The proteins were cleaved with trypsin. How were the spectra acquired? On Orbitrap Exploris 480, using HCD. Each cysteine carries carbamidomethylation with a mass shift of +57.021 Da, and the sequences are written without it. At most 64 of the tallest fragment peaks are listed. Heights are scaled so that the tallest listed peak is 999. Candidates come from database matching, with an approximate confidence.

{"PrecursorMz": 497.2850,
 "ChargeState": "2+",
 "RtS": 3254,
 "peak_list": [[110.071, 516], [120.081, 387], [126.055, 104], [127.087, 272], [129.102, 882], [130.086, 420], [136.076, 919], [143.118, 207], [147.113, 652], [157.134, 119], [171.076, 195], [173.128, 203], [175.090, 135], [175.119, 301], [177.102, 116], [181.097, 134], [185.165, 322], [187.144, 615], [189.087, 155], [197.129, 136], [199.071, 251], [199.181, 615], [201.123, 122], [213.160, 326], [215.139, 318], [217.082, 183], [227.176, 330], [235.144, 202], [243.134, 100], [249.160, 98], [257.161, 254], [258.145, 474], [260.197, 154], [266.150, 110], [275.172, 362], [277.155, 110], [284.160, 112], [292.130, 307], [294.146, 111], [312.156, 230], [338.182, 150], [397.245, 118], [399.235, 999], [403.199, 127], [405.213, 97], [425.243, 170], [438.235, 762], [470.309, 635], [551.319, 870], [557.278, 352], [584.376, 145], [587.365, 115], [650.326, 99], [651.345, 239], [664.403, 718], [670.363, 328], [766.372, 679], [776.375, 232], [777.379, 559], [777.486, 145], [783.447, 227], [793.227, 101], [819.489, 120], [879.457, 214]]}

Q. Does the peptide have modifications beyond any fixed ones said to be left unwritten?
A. No, nothing to report.

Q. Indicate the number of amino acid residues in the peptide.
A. Residue count: 8.

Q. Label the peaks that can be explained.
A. 147.113 y1, 275.172 y2, 438.235 y3, 551.319 y4, 664.403 y5, 777.486 y6, 217.082 b2, 129.102 y1-H2O, 130.086 y1-NH3, 257.161 y2-H2O, 258.145 y2-NH3, 199.071 b2-H2O, 312.156 b3-H2O, 425.243 b4-H2O, 189.087 a2, 405.213 internal-LYQ, 136.076 immonium Y

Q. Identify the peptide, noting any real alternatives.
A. ESILLYQK (prob. 0.99)

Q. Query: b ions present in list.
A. b2.